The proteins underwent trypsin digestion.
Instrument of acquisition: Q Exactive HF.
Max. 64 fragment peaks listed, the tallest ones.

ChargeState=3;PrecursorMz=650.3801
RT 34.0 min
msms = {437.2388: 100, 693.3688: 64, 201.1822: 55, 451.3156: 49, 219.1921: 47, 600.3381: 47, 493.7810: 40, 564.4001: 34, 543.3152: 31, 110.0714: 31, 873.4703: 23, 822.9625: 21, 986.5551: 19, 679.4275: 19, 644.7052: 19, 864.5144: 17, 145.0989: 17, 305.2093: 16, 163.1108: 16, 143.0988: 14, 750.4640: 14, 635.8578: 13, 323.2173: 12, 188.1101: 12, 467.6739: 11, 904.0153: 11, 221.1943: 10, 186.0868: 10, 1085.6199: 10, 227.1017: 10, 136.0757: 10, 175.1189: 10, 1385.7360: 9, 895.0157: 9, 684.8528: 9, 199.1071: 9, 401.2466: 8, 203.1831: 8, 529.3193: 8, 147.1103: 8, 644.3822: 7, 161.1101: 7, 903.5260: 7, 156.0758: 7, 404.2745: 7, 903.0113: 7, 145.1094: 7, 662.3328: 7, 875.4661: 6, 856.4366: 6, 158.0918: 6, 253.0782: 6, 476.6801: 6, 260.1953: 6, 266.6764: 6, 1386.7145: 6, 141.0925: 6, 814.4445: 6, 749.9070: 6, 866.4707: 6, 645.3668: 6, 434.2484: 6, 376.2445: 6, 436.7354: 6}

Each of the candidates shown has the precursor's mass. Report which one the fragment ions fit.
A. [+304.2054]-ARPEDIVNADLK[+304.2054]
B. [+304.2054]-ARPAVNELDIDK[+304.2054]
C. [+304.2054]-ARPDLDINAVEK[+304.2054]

Choice A ([+304.2054]-ARPEDIVNADLK[+304.2054]). Matched b and y ions stand at 18 for A, 6 for B and 11 for C.

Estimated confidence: high, 99%
Peak annotations:
mz,ion
451.3156,y1 +K[+304.2054]
564.4001,y2 +L
679.4275,y3 +D
750.4640,y4 +A
864.5144,y5 +N
376.2445,b1 +[+304.2054]-A
266.6764,b2++ +R
873.4703,b5 +PED
437.2388,b5++
986.5551,b6 +I
493.7810,b6++
1085.6199,b7 +V
543.3152,b7++
600.3381,b8++ +N
635.8578,b9++ +A
1385.7360,b10 +D
693.3688,b10++
749.9070,b11++ +L
856.4366,b5-NH3
684.8528,b10-NH3++
644.3822,prec-H2O+++
644.7052,prec-NH3+++
158.0918,internal NA-CO
186.0868,internal NA
199.1071,internal PE-CO
227.1017,internal PE
305.2093,tag ion